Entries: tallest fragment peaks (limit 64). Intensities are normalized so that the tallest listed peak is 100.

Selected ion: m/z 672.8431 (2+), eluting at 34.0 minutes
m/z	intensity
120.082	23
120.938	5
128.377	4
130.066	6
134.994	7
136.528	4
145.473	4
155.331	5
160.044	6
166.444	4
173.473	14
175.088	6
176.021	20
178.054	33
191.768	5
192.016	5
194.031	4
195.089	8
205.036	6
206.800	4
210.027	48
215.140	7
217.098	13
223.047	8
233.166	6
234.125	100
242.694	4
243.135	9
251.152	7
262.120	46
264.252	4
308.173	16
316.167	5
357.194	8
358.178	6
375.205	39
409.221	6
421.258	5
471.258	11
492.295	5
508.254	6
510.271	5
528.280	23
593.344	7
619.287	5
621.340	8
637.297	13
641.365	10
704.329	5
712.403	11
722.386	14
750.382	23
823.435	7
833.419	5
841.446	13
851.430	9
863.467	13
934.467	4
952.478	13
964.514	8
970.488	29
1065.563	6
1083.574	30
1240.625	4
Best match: NFLEEAIGHLTT
Match probability: 0.99
PTMs: none; Formula: C60H93N15O20; Calculated mass: 1343.6721 Da; Precursor mass error: -0.4 ppm; Intensity explained: 56%; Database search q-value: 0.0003; Species: Kuenenia stuttgartiensis; Measured neutral mass: 1343.672 Da; Specificity: one end was not made by the enzyme; Stretches of unproven order: N1-F2, H9-T12
Marked peaks:
- y4, 471.258
- y5, 528.280
- y6, 641.365
- y7, 712.403
- y8, 841.446
- y9, 970.488
- y10, 1083.574
- b2, 262.120
- b3, 375.205
- b6, 704.329
- y5-H2O, 510.271
- y8-H2O, 823.435
- y9-H2O, 952.478
- y10-H2O, 1065.563
- b3-H2O, 357.194
- b3-NH3, 358.178
- a2, 234.125
- internal-GH, 195.089
- internal-LT, 215.140
- internal-LE, 243.135
- internal-HL, 251.152
- internal-IGH, 308.173
- internal-GHLT, 409.221
- internal-IGHL, 421.258
- imm. F, 120.082

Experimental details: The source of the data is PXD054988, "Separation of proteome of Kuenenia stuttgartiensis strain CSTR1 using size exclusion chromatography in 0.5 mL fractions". Sample source (organism): Candidatus Kuenenia stuttgartensis. Experimental condition: run type: fraction series; strain: CSTR1; material: cell extract; extract: size exclusion fraction F3 (0.5 mL); fraction: F3. Protease used: trypsin. Acquisition details: instrument Orbitrap Fusion, fragmentation HCD.